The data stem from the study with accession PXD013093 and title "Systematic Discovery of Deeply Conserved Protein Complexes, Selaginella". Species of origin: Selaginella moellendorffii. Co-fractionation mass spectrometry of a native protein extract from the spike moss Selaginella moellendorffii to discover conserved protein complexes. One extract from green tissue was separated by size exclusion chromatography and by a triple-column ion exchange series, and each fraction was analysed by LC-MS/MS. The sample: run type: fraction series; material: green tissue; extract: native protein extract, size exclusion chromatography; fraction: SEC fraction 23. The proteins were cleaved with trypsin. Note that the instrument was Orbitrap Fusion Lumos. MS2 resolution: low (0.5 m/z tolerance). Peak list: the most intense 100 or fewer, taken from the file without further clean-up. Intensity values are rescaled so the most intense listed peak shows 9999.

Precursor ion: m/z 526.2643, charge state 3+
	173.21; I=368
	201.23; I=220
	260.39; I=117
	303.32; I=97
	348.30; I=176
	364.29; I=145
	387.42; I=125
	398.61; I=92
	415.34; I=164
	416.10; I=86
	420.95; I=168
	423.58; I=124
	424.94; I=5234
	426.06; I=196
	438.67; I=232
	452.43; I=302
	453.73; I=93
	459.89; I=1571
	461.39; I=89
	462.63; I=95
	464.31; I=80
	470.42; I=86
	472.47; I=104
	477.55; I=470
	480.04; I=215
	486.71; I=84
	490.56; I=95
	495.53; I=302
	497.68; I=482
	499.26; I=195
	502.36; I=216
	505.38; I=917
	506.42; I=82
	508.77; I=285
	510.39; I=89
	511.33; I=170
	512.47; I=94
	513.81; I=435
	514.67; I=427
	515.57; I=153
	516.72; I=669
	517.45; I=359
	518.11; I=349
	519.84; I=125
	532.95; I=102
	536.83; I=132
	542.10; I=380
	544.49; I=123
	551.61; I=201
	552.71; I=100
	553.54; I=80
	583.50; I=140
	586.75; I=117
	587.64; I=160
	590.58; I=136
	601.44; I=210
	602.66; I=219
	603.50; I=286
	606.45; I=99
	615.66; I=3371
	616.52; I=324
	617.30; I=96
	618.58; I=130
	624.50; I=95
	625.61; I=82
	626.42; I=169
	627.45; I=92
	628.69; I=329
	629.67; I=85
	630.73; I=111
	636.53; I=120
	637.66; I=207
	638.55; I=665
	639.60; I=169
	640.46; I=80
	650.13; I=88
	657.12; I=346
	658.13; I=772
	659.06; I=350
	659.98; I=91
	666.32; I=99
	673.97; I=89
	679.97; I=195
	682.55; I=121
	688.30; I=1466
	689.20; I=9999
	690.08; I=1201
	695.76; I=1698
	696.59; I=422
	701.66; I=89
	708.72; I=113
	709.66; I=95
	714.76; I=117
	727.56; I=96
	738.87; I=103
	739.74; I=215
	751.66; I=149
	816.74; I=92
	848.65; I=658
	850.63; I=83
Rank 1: SLM(ox)FEILHESAQR, probability 99%
Elemental formula: C68H109N19O22S
Calculated mass: 1575.7715 Da
Mass error: -0.3 ppm
Matched intensity: 37%
Bond coverage: 3 of 12
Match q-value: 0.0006
Stretches of unproven order: S1-L2, F4-E5, I6-R13
Annotated peaks: [(173.21, "a2"), (201.23, "b2"), (459.89, "y11+++"), (477.55, "y8++"), (615.66, "y10++"), (689.20, "y11++")]